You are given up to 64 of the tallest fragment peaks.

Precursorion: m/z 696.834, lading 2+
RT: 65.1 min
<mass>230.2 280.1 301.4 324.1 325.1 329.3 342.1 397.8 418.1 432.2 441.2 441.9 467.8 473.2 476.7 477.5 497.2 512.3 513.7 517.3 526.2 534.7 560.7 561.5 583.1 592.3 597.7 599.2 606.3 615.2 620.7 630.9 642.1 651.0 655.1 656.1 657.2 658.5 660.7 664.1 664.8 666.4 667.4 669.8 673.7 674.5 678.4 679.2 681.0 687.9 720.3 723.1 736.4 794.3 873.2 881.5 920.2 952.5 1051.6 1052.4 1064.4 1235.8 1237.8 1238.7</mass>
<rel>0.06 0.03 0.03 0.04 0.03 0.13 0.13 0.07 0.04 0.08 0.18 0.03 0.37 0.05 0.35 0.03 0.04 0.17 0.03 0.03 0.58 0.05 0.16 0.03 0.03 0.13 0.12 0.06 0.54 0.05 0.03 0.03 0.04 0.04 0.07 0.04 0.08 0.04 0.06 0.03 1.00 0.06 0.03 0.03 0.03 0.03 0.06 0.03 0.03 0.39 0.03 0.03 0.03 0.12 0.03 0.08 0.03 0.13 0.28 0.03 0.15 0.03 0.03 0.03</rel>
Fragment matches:
342.1  y(2) +C(cam)Y
441.2  y(3) +V
512.3  y(4) +A
599.2  y(5) +S
736.4  y(6) +H
1064.4  y(9) +PAC(cam)
329.3  b(1) +(tmt)-V
497.2  b(3) +PA
794.3  b(5) +C(cam)H
881.5  b(6) +S
952.5  b(7) +A
476.7  b(7)++
1051.6  b(8) +V
526.2  b(8)++
606.3  b(9)++ +C(cam)
324.1  y(2)-H2O
467.8  b(7)-H2O++
301.4  a(1)
687.9  precursor-H2O++
Likeliest peptide: (tmt)-VPAC(cam)HSAVC(cam)Y [0.99]
Molecular formula: C57[13C]4H94N15[15N]O17S2
Share of listed intensity explained: 56%
Backbone bonds with an ion: 8 of 9
From protein: Eukaryotic translation initiation factor 3 subunit L (PAPYR_6321, A0ABQ8UFM6)
Protein's organism: Paratrimastix pyriformis
Neutral mass: 1391.653 Da
Cleavage: one end was not made by the enzyme
Order taken from the database: P2-A3

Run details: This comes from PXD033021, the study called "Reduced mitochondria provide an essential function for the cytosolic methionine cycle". organism=Paratrimastix pyriformis. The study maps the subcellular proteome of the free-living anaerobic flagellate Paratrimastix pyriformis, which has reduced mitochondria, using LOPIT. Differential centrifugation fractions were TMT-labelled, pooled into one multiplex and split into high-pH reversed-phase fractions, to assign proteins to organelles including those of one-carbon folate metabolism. Sample details: material: cells; tmt channels: differential centrifugation subcellular fractions (LOPIT). Digestion enzyme: trypsin. MS instrument: Orbitrap Fusion | fragmentation: CID. Fragment m/z values are accurate only to about 0.5.